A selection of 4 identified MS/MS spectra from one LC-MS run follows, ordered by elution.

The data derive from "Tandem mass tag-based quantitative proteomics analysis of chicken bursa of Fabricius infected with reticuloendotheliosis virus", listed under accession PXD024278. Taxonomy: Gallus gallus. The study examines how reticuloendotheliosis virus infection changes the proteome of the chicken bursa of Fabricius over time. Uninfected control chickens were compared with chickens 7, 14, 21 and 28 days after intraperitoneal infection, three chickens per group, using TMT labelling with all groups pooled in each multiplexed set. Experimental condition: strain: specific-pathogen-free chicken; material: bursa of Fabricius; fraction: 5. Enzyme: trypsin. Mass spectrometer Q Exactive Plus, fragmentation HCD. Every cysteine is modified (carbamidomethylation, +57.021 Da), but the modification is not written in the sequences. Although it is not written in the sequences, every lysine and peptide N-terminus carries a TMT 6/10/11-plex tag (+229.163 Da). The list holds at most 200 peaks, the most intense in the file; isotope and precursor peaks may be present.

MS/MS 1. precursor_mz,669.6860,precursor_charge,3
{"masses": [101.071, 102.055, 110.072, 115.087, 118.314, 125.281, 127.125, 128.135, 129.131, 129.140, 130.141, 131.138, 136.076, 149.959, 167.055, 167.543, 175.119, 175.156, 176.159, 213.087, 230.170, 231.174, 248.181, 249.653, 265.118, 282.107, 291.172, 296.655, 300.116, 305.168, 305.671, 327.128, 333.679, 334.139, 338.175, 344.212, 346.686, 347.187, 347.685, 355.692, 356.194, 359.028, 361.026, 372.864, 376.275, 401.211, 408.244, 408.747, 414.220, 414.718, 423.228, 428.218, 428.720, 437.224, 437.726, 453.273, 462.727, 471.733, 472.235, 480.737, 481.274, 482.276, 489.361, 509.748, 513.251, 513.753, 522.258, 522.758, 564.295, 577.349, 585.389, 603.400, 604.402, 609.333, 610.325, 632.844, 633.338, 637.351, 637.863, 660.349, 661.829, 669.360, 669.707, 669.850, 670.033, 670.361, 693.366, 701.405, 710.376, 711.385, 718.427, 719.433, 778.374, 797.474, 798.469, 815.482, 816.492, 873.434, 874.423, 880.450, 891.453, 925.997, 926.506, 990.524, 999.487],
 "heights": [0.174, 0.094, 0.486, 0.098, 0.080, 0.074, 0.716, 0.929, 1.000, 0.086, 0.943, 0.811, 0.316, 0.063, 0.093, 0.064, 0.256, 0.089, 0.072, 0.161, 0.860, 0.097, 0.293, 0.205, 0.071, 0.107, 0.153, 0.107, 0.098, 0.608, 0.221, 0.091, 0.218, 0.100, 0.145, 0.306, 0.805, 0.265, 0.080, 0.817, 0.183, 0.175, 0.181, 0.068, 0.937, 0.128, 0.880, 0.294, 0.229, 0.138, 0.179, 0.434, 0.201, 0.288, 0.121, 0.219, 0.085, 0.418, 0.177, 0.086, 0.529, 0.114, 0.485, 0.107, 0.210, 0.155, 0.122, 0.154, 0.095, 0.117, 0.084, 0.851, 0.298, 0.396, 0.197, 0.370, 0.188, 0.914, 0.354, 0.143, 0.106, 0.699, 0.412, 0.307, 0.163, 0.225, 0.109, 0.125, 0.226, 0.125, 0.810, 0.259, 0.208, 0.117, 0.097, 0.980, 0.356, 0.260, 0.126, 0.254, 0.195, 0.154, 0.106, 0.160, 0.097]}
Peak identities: y1+ +K at 376.275, y2+ +L at 489.361, y3+ +N at 603.400, y4+ +N(+0.98) at 718.427, y5+ +P at 815.482, y5++ at 408.244, b1+ +N at 344.212, b2+ +H at 481.274, b3+ +Q at 609.333, b3++ at 305.168, b4+ +T at 710.376, b4++ at 355.692, b5+ +Y at 873.434, b5++ at 437.224, b6++ +S at 480.737, y3-H2O+ at 585.389, y4-NH3+ at 701.405, b3-NH3++ at 296.655, b4-H2O++ at 346.686, b5-H2O++ at 428.218, b6-H2O++ at 471.733, b7-H2O++ at 522.258, a2+ at 453.273, internal PN(+0.98) at 213.087, internal TY at 265.118, internal PN(+0.98)N at 327.128, immonium Q at 101.071, immonium E at 102.055, immonium H at 110.072, immonium Y at 136.076, intact tag at 230.170, reporter at 127.125, reporter at 128.135, reporter at 129.131, reporter at 129.140, reporter at 130.141, reporter at 131.138, intact tag isotope at 231.174, b3++ isotope at 305.671, b4-H2O++ isotope at 347.187, b4-H2O++ 2nd isotope at 347.685, b4++ isotope at 356.194, y5++ isotope at 408.747, b5-H2O++ isotope at 428.720, b5++ isotope at 437.726, b6-H2O++ isotope at 472.235, b2+ isotope at 482.276, b7-H2O++ isotope at 522.758, y3+ isotope at 604.402, b4+ isotope at 711.385, y4+ isotope at 719.433, y5+ isotope at 816.492
Leading candidate: NHQTYSTEPN(+0.98)NLK at M+2
Probability: 0.90

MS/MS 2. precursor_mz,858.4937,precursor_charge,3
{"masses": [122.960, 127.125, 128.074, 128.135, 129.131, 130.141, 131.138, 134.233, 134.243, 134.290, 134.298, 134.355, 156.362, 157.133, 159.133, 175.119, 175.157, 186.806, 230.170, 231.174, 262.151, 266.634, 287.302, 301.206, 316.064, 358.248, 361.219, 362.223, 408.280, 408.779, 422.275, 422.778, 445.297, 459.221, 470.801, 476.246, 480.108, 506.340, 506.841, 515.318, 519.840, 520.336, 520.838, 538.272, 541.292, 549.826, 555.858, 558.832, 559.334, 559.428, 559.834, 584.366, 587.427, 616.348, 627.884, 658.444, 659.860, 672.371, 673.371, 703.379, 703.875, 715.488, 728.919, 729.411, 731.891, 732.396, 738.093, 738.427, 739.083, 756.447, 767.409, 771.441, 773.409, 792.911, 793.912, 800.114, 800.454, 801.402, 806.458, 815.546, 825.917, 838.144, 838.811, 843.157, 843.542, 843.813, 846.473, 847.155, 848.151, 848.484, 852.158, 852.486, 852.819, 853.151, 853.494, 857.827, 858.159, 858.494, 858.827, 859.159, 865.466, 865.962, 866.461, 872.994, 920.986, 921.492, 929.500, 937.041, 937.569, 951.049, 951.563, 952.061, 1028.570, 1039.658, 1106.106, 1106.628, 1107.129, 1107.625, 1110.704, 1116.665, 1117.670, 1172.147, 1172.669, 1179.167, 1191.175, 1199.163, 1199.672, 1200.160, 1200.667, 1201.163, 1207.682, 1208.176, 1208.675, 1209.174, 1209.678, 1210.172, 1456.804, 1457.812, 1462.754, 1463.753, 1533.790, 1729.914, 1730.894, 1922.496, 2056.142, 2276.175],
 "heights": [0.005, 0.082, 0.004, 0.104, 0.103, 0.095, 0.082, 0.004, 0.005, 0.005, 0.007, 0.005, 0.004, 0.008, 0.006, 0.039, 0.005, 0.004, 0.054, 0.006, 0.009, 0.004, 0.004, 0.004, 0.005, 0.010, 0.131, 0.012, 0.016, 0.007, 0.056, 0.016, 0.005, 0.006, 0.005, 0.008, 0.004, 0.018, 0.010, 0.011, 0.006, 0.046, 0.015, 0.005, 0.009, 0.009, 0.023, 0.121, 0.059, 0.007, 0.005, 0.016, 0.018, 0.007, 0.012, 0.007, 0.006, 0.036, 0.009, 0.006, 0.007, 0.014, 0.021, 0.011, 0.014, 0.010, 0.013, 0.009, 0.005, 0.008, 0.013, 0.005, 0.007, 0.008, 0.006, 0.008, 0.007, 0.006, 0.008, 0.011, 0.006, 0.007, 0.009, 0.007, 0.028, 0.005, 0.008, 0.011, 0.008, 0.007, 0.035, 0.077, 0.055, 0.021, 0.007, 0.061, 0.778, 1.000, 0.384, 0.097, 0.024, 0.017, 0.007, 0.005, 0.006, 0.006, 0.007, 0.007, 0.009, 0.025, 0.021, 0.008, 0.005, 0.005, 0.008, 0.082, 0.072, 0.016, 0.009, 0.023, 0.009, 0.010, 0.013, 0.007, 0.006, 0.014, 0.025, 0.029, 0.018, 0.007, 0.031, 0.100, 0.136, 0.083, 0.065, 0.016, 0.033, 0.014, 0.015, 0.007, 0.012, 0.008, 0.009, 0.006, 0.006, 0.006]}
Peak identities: y1+ +R at 175.119, y2+ +S at 262.151, y3+ +V at 361.219, y4+ +D at 476.246, y6+ +PV at 672.371, y7++ +K at 515.318, y8+ +S at 1116.665, y8++ at 558.832, y9++ +D at 616.348, y10++ +S at 659.860, y11++ +S at 703.379, y12+ +G at 1462.754, y12++ at 731.891, y13+ +A at 1533.790, y13++ at 767.409, y15+ +PV at 1729.914, y15++ at 865.466, y16++ +Q at 929.500, b1+ +K at 587.427, b2+ +Q at 715.488, b2++ at 358.248, b3+ +Q at 843.542, b3++ at 422.275, b4++ +P at 470.801, b5+ +V at 1039.658, b5++ at 520.336, b6+ +A at 1110.704, b6++ at 555.858, b7++ +G at 584.366, b8++ +S at 627.884, b10+ +SD at 1456.804, b10++ at 728.919, b12++ +SK at 951.049, b15++ +PVD at 1106.628, b17++ +VS at 1199.672, y4-NH3+ at 459.221, y8-H2O++ at 549.826, y16-NH3++ at 920.986, b17-NH3++ at 1191.175, a1+ at 559.428, a3+ at 815.546, p-H2O+++ at 852.158, p-NH3+++ at 852.486, p+++ at 858.159, internal SK at 445.297, intact tag at 230.170, reporter at 127.125, reporter at 128.135, reporter at 129.131, reporter at 130.141, reporter at 131.138, intact tag isotope at 231.174, y3+ isotope at 362.223, b3++ isotope at 422.778, b5++ isotope at 520.838, y8++ isotope at 559.334, y8++ 2nd isotope at 559.834, y6+ isotope at 673.371, y11++ isotope at 703.875, y12++ isotope at 732.396, p-NH3+++ isotope at 852.819, p-NH3+++ 2nd isotope at 853.151, p+++ isotope at 858.494, p+++ 2nd isotope at 858.827, p+++ 3rd isotope at 859.159, y15++ isotope at 865.962, y15++ 2nd isotope at 866.461, y16-NH3++ isotope at 921.492, b15++ isotope at 1107.129, b15++ 2nd isotope at 1107.625, y8+ isotope at 1117.670, b10+ isotope at 1457.812, y12+ isotope at 1463.753
Leading candidate: KQQPVAGSSDSKPVDVSR at M+1
Probability: 0.99

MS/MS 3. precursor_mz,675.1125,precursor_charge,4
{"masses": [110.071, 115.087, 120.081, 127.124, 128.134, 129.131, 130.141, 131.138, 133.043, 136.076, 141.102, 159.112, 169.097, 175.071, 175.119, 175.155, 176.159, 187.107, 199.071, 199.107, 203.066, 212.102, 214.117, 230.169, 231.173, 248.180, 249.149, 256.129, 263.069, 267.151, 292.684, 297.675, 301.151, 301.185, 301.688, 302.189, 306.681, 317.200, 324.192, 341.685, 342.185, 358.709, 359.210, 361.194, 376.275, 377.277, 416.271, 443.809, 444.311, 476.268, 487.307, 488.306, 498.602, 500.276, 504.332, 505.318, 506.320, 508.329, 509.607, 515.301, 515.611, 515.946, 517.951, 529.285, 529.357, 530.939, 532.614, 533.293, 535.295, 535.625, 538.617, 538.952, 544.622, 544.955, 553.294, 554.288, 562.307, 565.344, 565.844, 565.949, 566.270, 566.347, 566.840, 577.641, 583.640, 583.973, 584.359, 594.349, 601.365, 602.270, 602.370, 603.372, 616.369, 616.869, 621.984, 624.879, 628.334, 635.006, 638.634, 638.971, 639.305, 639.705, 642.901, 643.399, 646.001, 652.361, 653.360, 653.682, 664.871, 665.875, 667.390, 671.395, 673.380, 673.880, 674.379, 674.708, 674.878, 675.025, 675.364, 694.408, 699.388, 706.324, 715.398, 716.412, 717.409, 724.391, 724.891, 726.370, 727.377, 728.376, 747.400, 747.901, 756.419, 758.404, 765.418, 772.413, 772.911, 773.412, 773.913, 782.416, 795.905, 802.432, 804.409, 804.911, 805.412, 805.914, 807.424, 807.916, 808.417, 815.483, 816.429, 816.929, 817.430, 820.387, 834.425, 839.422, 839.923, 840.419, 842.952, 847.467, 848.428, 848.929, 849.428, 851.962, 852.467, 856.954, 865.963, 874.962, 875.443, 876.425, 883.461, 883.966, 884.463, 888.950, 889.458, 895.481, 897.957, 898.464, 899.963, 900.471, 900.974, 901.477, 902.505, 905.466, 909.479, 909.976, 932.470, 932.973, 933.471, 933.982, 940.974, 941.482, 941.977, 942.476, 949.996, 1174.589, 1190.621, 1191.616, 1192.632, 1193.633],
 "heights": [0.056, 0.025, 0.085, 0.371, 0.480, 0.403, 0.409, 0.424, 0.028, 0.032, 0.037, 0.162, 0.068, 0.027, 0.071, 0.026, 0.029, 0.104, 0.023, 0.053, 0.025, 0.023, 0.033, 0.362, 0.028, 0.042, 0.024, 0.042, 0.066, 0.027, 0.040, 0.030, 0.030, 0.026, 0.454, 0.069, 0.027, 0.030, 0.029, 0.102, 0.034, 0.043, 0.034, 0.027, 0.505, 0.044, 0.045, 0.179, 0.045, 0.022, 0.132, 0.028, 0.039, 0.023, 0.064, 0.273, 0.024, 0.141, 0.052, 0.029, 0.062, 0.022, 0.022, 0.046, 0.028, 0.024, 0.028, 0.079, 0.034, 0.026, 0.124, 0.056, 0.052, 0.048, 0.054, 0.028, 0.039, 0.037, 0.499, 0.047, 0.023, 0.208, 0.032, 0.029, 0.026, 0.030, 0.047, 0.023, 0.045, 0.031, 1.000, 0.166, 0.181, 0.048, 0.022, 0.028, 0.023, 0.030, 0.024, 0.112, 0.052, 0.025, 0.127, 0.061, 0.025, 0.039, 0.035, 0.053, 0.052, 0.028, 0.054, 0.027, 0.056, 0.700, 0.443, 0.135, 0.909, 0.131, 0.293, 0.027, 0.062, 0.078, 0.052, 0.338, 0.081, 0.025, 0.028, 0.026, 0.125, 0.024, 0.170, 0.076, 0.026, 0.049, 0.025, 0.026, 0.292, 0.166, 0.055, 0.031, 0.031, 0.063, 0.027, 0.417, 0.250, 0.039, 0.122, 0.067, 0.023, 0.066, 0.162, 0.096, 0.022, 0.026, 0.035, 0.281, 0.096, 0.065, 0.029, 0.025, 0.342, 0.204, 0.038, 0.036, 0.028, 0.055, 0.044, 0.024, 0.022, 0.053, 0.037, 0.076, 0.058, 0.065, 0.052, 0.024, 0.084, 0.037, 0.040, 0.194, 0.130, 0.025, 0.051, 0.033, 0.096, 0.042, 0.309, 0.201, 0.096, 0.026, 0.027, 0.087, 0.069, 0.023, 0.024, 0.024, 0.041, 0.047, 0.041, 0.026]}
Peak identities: y1+ +K at 376.275, y2+ +E at 505.318, y3+ +P at 602.370, y3++ at 301.688, y4+ +N at 716.412, y4++ at 358.709, y5+ +V at 815.483, y6+ +S at 902.505, y17++ at 1190.621, b1+ +S at 317.200, b2+ +V at 416.271, b3+ +L at 529.357, b4++ +K at 443.809, b5++ +E at 508.329, b6++ +D at 565.844, b7++ +T at 616.369, b9++ +DM(+15.99) at 747.400, b10++ +D at 804.911, b11++ +S at 848.428, b12++ +V at 897.957, b13++ +S at 941.482, y2-H2O+ at 487.307, y3-H2O+ at 584.359, y3-H2O++ at 292.684, y4-NH3+ at 699.388, b8-H2O++ at 664.871, b10-H2O++ at 795.905, b11-H2O++ at 839.422, b12-H2O++ at 888.950, b13-H2O++ at 932.470, internal SV-CO at 159.112, internal SV-H2O at 169.097, internal DS-CO at 175.071, internal SV at 187.107, internal DS at 203.066, internal NP at 212.102, internal VN at 214.117, internal DM(+15.99) at 263.069, internal SVN at 301.151, intact tag at 230.169, reporter at 127.124, reporter at 128.134, reporter at 129.131, reporter at 130.141, reporter at 131.138, intact tag isotope at 231.173, y3++ isotope at 302.189, y4++ isotope at 359.210, y1+ isotope at 377.277, b4++ isotope at 444.311, y2-H2O+ isotope at 488.306, y2+ isotope at 506.320, b6++ isotope at 566.347, y3+ isotope at 603.372, b7++ isotope at 616.869, y4+ isotope at 717.409, b9++ isotope at 747.901, b10++ isotope at 805.412, b10++ 2nd isotope at 805.914, b11-H2O++ isotope at 839.923, b11-H2O++ 2nd isotope at 840.419, b11++ isotope at 848.929, b11++ 2nd isotope at 849.428, b12-H2O++ isotope at 889.458, b12++ isotope at 898.464, b13-H2O++ isotope at 932.973, b13-H2O++ 2nd isotope at 933.471, b13++ isotope at 941.977, b13++ 2nd isotope at 942.476
Leading candidate: SVLKEDTDM(+15.99)DSVSVNPEK at M+1
Probability: 0.99

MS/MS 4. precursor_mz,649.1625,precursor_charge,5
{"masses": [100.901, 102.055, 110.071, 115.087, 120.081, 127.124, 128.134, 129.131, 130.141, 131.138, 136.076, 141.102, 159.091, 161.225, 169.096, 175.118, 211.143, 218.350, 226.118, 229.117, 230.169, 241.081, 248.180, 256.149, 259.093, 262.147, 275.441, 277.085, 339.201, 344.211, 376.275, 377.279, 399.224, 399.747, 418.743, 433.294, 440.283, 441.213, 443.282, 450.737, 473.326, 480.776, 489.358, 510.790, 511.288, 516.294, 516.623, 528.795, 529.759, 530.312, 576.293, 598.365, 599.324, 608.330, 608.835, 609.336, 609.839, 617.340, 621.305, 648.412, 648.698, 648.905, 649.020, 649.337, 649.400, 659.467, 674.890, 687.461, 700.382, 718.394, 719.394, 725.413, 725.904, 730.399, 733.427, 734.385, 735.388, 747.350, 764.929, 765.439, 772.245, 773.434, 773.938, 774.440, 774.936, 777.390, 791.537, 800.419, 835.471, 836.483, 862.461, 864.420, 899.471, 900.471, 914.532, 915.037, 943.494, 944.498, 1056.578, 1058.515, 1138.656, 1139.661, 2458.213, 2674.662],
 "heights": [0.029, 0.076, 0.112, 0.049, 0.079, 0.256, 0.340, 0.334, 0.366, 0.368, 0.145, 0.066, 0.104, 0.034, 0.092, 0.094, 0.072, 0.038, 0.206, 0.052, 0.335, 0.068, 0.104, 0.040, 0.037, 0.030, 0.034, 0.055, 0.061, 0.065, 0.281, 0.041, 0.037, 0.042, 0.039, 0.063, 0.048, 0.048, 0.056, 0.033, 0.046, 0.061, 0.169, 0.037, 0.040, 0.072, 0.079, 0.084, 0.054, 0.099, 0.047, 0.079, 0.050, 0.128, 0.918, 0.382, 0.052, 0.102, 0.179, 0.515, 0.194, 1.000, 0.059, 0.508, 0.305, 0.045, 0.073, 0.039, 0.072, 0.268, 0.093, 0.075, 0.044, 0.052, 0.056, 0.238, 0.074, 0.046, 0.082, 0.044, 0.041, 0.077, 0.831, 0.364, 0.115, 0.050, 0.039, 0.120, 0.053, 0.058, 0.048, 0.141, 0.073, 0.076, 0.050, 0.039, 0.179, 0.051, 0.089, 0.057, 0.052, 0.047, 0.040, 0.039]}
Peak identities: y1+ +K at 376.275, y2+ +I at 489.358, y4+ +ED at 733.427, y5+ +E at 862.461, y7++ +KE at 674.890, y8++ +T at 725.413, y9++ +P at 773.938, y9+++ at 516.294, y12++ +PAL at 914.532, b1+ +N at 344.211, b2+ +V at 443.282, b3+ +S at 530.312, b4+ +S at 617.340, b5+ +T at 718.394, b7+ +PQ at 943.494, b8+ +I at 1056.578, y9-H2O++ at 764.929, b4-H2O+ at 599.324, b5-H2O+ at 700.382, internal PQI at 339.201, immonium E at 102.055, intact tag at 230.169, reporter at 127.124, reporter at 128.134, reporter at 129.131, reporter at 130.141, reporter at 131.138, y1+ isotope at 377.279, y9+++ isotope at 516.623, b5+ isotope at 719.394, y9++ isotope at 774.440, y9++ 2nd isotope at 774.936, y12++ isotope at 915.037, b7+ isotope at 944.498
Leading candidate: NVSSTPQIVEEPALPTKEEEDIK at M+1
Probability: 0.99